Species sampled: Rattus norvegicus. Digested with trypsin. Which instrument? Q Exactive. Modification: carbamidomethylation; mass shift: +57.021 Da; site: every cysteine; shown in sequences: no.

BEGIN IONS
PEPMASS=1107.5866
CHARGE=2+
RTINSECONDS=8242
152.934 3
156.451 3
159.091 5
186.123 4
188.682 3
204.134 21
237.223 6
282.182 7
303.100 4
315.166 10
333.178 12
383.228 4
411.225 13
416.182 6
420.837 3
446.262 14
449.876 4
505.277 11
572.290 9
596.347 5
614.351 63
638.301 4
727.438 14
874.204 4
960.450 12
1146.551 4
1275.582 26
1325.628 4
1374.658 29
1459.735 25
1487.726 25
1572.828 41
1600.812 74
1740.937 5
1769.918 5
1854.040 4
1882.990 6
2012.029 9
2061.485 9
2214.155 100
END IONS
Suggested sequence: [Acetyl]-MELRPYQWEVILPALEGK 0.99
Modifications: acetylation on the N-terminus
Theoretical neutral mass: 2213.1555 Da
Precursor error: +1.4 ppm
Share of listed intensity explained: 87%
Backbone bonds with an ion: 12 of 17
Precursor neutral mass: 2213.159 Da
Residues whose order the peaks leave open: M1-E2, P5-Q7, P13-A14, G17-K18
Assignments:
- 204.13: y2
- 333.18: y3
- 446.26: y4
- 614.35: y6
- 727.44: y7
- 303.10: b2
- 416.18: b3
- 572.29: b4
- 960.45: b7
- 1146.55: b8
- 1275.58: b9
- 638.30: b9²⁺
- 1374.66: b10
- 1487.73: b11
- 1600.81: b12
- 186.12: y2-H2O
- 315.17: y3-H2O
- 596.35: y6-H2O
- 1459.74: a11
- 1572.83: a12
- 2214.16: prec
- 282.18: int(LPA)
- 411.23: int(PALE)
- 159.09: imm(W)